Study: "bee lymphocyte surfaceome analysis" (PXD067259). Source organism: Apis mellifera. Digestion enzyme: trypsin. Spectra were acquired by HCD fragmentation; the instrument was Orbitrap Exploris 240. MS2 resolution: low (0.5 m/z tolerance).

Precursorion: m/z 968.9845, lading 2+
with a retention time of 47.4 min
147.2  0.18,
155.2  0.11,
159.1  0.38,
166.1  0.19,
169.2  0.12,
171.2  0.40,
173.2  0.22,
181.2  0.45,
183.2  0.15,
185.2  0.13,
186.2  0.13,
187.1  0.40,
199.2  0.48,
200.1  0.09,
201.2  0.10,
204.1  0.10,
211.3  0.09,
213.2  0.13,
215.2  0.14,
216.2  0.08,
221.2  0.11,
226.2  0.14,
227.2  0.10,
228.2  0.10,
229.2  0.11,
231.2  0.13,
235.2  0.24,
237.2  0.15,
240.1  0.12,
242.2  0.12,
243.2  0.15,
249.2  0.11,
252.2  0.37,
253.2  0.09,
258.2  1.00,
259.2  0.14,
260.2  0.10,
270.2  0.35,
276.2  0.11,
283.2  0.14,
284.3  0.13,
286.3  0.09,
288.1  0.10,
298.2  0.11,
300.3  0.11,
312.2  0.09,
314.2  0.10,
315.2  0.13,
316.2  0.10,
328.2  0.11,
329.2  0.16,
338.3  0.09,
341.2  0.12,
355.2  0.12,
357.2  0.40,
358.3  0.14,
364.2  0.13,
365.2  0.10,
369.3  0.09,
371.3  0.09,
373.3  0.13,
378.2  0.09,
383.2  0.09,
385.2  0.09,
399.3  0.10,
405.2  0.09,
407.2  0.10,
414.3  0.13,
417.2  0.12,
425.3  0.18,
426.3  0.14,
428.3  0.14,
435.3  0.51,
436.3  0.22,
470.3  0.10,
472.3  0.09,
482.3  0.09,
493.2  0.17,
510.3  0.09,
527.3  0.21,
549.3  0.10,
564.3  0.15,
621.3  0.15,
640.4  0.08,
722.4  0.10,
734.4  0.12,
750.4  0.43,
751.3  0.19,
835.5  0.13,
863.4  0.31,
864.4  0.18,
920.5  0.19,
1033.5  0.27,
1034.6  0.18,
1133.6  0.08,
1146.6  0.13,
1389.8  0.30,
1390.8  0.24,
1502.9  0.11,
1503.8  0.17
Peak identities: 166.1 = y1 +F, 237.2 = y2 +A, 338.3 = y3 +T, 435.3 = y4 +P, 734.4 = y7 +GEL, 187.1 = b2 +DA, 258.2 = b3 +A, 357.2 = b4 +V, 470.3 = b5 +I, 527.3 = b6 +G, 640.4 = b7 +L, 1389.8 = b14, 1502.9 = b15 +L, 417.2 = y4-H2O, 240.1 = b3-H2O, 159.1 = a2, 329.2 = a4, 1390.8 = b14 isotope
Best match: DAAVIGLPHEEAGELPTAF [high, 99%]
Modifications: none
Molecular formula: C87H133N21O29
Precursor mass error: -1.7 ppm
Share of listed intensity explained: 28%
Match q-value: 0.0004
Stretches of unproven order: D1-A2, P8-A12, G13-E14